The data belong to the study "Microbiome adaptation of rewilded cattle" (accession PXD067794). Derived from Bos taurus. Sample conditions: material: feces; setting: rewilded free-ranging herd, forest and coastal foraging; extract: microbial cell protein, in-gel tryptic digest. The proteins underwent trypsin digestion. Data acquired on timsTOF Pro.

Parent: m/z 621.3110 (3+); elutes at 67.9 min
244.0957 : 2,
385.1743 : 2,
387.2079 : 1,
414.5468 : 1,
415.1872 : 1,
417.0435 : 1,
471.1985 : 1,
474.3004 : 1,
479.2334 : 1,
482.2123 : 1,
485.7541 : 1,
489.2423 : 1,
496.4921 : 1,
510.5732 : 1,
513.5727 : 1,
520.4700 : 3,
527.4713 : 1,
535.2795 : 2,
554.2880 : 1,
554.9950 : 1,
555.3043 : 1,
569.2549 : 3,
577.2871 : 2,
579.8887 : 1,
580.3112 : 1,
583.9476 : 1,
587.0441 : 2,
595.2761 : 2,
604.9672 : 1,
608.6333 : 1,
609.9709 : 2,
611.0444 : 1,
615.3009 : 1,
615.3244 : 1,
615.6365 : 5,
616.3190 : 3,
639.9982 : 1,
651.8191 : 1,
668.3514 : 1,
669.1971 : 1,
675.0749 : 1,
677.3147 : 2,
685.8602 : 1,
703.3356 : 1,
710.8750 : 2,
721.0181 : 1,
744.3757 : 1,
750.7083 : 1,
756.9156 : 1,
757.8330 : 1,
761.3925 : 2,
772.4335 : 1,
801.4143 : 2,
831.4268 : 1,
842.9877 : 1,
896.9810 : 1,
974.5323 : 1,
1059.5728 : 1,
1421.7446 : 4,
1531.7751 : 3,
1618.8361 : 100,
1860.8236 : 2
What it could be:
#1 DQPTIDKIFQDLDADK	60%
Precursor neutral mass: 1860.911 Da
Identified fragments: 244.0957 is b(2), 615.3009 is precursor-H2O(3+), 615.6365 is precursor-NH3(3+), 710.8750 is y(12)(2+), 761.3925 is y(13)(2+), 801.4143 is y(14)-NH3(2+), 1618.8361 is y(14)